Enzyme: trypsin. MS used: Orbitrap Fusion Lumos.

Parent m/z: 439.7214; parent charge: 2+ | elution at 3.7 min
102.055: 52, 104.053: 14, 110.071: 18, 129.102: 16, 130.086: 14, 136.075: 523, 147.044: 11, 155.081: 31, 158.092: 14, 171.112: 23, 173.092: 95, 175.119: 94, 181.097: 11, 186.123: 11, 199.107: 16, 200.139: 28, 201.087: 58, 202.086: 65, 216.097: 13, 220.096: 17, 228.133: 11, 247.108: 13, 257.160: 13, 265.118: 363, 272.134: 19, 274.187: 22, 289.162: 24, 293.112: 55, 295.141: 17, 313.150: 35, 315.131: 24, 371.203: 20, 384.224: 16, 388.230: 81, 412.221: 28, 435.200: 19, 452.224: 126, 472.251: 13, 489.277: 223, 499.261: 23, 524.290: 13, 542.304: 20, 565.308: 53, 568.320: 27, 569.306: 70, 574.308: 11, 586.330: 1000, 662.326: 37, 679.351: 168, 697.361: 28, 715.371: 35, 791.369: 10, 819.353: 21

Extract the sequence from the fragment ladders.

With a charge of 2+, the precursor at m/z 439.7214 amounts to 877.428 Da as a neutral molecule.

Series: y; read from: C-terminus; start: water plus a proton (19.018):
y1 175.119: +156.101 = R
y2 274.187: +99.068 = V
y3 388.230: +114.043 = N
y4 489.277: +101.047 = T
y5 586.330: +97.053 = P
y6 715.371: +129.041 = E
End of the y ladder to MH+: 163.06 = Y

For the matched peptide, YEPTNVR, the calculated mass is 877.429 Da.

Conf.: very high
Marked peaks:
102.055: E immonium
136.075: Y immonium
158.092: y1-NH3
171.112: int. PT-CO
175.119: y1
181.097: int. PT-H2O
199.107: int. PT
216.097: int. TN
257.160: y2-NH3
265.118: a2
274.187: y2
293.112: b2
295.141: int. PTN-H2O
313.150: int. PTN
371.203: y3-NH3
388.230: y3
412.221: int. PTNV
472.251: y4-NH3
489.277: y4
568.320: y5-H2O
569.306: y5-NH3
586.330: y5
697.361: y6-H2O
715.371: y6